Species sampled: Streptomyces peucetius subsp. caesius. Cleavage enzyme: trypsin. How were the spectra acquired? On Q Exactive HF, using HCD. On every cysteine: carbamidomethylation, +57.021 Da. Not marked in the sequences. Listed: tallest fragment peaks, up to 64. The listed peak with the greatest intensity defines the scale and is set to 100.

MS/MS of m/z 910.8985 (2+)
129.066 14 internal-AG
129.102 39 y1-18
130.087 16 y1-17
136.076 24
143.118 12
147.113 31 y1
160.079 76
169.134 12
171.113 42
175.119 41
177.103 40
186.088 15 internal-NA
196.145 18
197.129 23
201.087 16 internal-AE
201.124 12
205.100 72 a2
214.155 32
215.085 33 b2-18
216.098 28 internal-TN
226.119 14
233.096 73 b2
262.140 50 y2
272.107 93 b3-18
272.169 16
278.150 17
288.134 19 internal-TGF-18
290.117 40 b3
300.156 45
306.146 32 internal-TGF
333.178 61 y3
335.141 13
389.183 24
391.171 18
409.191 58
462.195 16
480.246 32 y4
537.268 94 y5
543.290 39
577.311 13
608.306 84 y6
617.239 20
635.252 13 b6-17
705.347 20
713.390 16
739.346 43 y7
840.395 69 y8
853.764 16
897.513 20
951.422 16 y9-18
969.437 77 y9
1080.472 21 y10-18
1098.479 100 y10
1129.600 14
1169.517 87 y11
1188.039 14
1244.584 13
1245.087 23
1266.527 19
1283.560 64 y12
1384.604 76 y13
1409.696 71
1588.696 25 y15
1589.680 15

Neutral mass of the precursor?
1819.782 Da, found by subtracting 1.00728 from the m/z and multiplying the difference by 2.

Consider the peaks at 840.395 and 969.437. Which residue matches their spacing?
That is a gap of 129.042, so it matches glutamate (E) (residue mass 129.043).

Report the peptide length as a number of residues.
17 residues in total.

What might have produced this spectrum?
MTGFTNAEETMAGFADK 0.99